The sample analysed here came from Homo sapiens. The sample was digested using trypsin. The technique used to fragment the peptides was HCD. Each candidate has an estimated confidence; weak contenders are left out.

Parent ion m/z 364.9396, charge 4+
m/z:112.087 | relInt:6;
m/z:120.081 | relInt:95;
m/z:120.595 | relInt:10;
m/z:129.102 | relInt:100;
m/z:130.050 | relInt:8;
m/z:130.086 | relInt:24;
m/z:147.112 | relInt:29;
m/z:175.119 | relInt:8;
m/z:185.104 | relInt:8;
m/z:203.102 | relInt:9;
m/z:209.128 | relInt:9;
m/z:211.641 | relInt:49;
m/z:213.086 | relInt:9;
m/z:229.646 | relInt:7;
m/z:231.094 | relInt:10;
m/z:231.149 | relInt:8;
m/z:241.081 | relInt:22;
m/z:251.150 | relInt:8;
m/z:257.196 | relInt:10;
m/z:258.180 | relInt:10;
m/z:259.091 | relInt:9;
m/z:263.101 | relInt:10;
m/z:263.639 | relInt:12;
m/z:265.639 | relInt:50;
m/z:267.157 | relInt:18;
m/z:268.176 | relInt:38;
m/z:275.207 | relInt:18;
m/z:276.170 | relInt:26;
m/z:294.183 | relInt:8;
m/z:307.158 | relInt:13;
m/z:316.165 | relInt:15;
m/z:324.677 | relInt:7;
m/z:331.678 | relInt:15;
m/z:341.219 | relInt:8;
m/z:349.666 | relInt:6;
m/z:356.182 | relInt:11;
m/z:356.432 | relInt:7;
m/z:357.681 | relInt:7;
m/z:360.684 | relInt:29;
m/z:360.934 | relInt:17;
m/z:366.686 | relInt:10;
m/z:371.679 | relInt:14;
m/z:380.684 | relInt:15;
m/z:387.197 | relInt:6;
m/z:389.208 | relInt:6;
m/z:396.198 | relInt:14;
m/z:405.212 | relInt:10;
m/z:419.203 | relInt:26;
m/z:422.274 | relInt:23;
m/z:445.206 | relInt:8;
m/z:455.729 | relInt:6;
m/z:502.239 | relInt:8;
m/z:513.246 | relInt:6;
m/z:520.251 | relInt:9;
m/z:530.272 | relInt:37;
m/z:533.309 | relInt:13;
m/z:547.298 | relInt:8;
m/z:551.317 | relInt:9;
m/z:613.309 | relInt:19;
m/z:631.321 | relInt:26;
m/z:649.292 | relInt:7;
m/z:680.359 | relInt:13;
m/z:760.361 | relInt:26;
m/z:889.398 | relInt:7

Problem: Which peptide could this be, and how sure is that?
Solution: KRFDTEEEFKK [very high, 99%]

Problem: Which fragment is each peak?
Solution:
  112.087 R-NH3 immonium
  120.081 F immonium
  129.102 y1-H2O
  130.086 y1-NH3
  147.112 y1
  211.641 y3++
  241.081 int(EE-H2O)
  257.196 y2-H2O
  258.180 y2-NH3
  259.091 int(EE)
  263.101 int(FD)
  265.639 b4-NH3++
  267.157 y4-H2O++
  268.176 b2-NH3
  275.207 y2
  276.170 int(FK)
  316.165 b5-NH3++
  324.677 b5++
  331.678 y5-H2O++
  360.684 precursor-NH3++++
  360.934 precursor-NH3++++ M+1
  380.684 b6-NH3++
  396.198 y6-H2O++
  405.212 int(EFK)
  419.203 int(RFD)
  422.274 y3
  445.206 b7-NH3++
  455.729 y7++
  513.246 y8++
  520.251 int(RFDT)
  530.272 b4-NH3
  533.309 y4-H2O
  547.298 b4
  551.317 y4
  631.321 b5-NH3
  680.359 y5
  760.361 b6-NH3
  889.398 b7-NH3

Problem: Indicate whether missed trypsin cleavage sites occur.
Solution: It contains 3, located after K1, R2 and K10.

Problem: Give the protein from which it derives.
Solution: Arginine--tRNA ligase, cytoplasmic (RARS1, P54136), residues 278 to 288.

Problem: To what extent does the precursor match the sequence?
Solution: We calculate m/z 364.9412, so the error is -4.5 ppm.